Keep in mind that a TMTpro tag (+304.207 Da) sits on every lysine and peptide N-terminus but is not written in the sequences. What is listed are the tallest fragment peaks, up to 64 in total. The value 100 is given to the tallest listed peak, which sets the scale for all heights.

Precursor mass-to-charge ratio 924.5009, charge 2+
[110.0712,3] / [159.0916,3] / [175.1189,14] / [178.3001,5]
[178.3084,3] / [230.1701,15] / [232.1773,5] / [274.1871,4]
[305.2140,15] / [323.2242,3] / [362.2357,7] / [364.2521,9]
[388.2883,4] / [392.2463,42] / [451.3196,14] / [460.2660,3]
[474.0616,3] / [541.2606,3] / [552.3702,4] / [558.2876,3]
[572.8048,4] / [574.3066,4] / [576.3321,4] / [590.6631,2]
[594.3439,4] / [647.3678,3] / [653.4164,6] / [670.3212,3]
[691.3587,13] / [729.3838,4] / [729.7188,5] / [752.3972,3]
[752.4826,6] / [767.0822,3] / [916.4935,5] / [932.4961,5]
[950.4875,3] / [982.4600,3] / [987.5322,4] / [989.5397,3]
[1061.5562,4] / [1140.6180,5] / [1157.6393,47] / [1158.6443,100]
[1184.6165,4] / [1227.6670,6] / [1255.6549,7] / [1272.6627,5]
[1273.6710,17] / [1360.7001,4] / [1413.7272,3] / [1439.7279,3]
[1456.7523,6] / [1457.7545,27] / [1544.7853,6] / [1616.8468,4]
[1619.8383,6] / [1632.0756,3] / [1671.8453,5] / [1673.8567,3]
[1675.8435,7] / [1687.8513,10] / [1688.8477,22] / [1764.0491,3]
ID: SPSN(+0.98)GLAQTLNWVR - 99%
PTMs: deamidation on N4
Molecular formula: C75[13C]7H131N21[15N]2O25
Share of listed intensity explained: 37%
Bond coverage: 9 of 13
Protein: Lipase maturation factor 2 (Lmf2, Q8C3X8)
Location: 613-626
Taxon: Mus musculus
Neutral mass: 1846.987 Da
Stretches of unproven order: P2-S3, G5-L6, Q8-L10
Fragment annotation: 1157.6393 y_10, 392.2463 b_1, 305.2140 intact tag, 175.1189 y_1, 691.3587 b_4, 364.2521 a_1, 1255.6549 y_11-NH3, 1456.7523 y_13, 1272.6627 y_11, 1140.6180 y_10-NH3, 932.4961 b_7, 916.4935 y_7, 574.3066 y_4, 987.5322 y_8, 576.3321 b_3, 274.1871 y_2, 460.2660 y_3, 1673.8567 b_13, 159.0916 imm. W, 541.2606 int(PSN(+0.98)GLA), 1439.7279 y_13-NH3

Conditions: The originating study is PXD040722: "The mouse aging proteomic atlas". Sample origin: Mus musculus. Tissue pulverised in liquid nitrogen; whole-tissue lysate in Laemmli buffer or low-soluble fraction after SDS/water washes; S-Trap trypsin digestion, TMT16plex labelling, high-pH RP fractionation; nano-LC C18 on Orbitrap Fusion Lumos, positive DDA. Recorded for this sample: strain: C57BL/6J; genotype: wild type; mixed in run: ages 6, 15, 24 and 30 months. The peptides come from proteins digested with trypsin. Mass spectrometer: Orbitrap Fusion Lumos.